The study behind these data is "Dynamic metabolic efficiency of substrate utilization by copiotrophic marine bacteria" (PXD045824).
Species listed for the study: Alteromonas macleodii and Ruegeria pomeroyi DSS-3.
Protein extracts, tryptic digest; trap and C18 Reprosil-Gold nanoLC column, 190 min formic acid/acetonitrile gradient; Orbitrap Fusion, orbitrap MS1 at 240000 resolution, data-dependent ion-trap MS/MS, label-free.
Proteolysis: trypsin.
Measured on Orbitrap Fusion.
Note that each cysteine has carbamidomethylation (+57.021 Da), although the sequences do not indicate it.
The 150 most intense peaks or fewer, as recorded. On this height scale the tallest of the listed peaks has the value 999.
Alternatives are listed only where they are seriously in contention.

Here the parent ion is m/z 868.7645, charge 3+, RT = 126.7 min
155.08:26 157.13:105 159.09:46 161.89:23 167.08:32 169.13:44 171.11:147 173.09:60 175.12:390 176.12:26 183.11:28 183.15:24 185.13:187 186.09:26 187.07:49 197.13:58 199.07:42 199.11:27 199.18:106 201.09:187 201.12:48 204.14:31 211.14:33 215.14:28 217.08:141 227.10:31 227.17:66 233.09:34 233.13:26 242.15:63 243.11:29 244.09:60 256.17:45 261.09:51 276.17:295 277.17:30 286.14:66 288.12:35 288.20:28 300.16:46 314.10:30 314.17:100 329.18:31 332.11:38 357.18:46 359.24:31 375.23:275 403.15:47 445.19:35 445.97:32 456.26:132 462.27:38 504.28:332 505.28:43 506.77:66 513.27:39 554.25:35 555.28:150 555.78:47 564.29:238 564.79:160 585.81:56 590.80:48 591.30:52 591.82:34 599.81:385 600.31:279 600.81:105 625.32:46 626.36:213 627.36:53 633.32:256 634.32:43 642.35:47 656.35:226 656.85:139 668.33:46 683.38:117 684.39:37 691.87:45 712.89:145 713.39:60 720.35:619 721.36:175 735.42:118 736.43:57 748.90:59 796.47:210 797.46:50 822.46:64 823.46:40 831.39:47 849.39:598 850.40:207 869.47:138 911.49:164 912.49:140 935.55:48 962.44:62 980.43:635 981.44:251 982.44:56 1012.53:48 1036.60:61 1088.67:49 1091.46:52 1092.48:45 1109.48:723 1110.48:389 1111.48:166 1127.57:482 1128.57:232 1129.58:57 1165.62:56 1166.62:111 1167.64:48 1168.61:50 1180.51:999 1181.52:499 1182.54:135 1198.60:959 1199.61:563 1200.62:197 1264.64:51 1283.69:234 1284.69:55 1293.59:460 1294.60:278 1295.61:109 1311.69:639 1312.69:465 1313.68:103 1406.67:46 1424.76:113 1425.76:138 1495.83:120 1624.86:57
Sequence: RIGEGLGLDTDAILAEMESEEVTR
Confidence in the match: confident
Modified residues: none | Elemental formula: C108H182N30O42S | Calculated mass: 2603.2749 Da | Mass error: -1.2 ppm | Matched intensity: 88% | Order not fixed by the main ion series: R1-E4
Identified fragments:
m/z 175.12: y1 +R
m/z 276.17: y2 +T
m/z 375.23: y3 +V
m/z 504.28: y4 +E
m/z 633.32: y5 +E
m/z 720.35: y6 +S
m/z 849.39: y7 +E
m/z 980.43: y8 +M
m/z 1109.48: y9 +E
m/z 1180.51: y10 +A
m/z 1293.59: y11 +L
m/z 1406.67: y12 +I
m/z 456.26: b4
m/z 513.27: b5 +G
m/z 626.36: b6 +L
m/z 683.38: b7 +G
m/z 796.47: b8 +L
m/z 911.49: b9 +D
m/z 506.77: b10(2+) +T
m/z 1127.57: b11 +D
m/z 564.29: b11(2+)
m/z 1198.60: b12 +A
m/z 599.81: b12(2+)
m/z 1311.69: b13 +I
m/z 656.35: b13(2+)
m/z 1424.76: b14 +L
m/z 712.89: b14(2+)
m/z 1495.83: b15 +A
m/z 1624.86: b16 +E
m/z 831.39: y7-H2O
m/z 1091.46: y9-H2O
m/z 555.28: b11-H2O(2+)
m/z 555.78: b11-NH3(2+)
m/z 590.80: b12-H2O(2+)
m/z 1283.69: a13
m/z 157.13: int. AI-CO
m/z 171.11: int. IG
m/z 173.09: int. AE-CO
m/z 183.11: int. VT-H2O
m/z 185.13: int. AI
m/z 187.07: int. GE
m/z 199.07: int. DT-H2O
m/z 199.18: int. IL-CO
m/z 201.09: int. AE
m/z 201.12: int. VT
m/z 217.08: int. DT
m/z 227.17: int. IL
m/z 233.09: int. EM-CO
m/z 244.09: int. GEG
m/z 261.09: int. EM
m/z 286.14: int. GLD
m/z 288.12: int. TDA
m/z 300.16: int. IGE
m/z 314.10: int. DTD-H2O
m/z 314.17: int. LAE
m/z 332.11: int. DTD
m/z 357.18: int. IGEG
m/z 403.15: int. DTDA
m/z 445.19: int. LDTD
m/z 176.12: y1+i
m/z 277.17: y2+i
m/z 505.28: y4+i
m/z 564.79: b11(2+)+i
m/z 591.30: b12-H2O(2+)+i
m/z 600.31: b12(2+)+i
m/z 600.81: b12(2+)+2i
m/z 627.36: b6+i
m/z 656.85: b13(2+)+i
m/z 684.39: b7+i
m/z 713.39: b14(2+)+i
m/z 721.36: y6+i
m/z 850.40: y7+i
m/z 912.49: b9+i
m/z 981.44: y8+i
m/z 982.44: y8+2i
m/z 1110.48: y9+i
m/z 1111.48: y9+2i
m/z 1128.57: b11+i
m/z 1129.58: b11+2i
m/z 1181.52: y10+i
m/z 1199.61: b12+i
m/z 1200.62: b12+2i
m/z 1284.69: a13+i
m/z 1294.60: y11+i
m/z 1295.61: y11+2i
m/z 1312.69: b13+i
m/z 1313.68: b13+2i
m/z 1425.76: b14+i